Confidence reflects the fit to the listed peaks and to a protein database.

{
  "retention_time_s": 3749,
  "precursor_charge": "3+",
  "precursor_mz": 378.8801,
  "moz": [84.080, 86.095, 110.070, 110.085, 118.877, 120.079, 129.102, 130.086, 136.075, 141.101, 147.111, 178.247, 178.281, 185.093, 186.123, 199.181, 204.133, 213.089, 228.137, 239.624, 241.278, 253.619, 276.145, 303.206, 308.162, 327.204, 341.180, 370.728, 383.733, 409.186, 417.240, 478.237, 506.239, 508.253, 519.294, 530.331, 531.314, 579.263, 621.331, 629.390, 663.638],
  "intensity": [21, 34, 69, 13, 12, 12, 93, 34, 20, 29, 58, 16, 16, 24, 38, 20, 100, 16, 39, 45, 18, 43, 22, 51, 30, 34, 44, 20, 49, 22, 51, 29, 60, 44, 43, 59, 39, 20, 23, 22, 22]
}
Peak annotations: 204.133: y2, 129.102: y1-H2O, 110.070: Imm-H, 506.239: b5, 530.331: y5, 147.111: y1, 303.206: y3, 417.240: y4, 383.733: y7^2, 519.294: y10^2, 253.619: b5^2, 228.137: internal IN, 186.123: y2-H2O, 327.204: internal VIN, 130.086: y1-NH3, 86.095: Imm-L/I, 185.093: a2, 409.186: internal DGVH, 629.390: y6, 84.080: Imm-K-NH3, 213.089: b2
Likeliest peptide: PDGVHVINVGK
Estimated probability: 99%
Mods: none | Formula: C50H83N15O15 | Calculated mass: 1133.6193 Da | Precursor mass error: -0.7 ppm | Matched intensity: 66% | Cleavages seen: 9 of 10 | Observed mass: 1133.618 Da

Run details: Recorded for this sample: organism: Saccharomyces cerevisiae. The proteins underwent trypsin digestion. MS2 fragmentation method: HCD.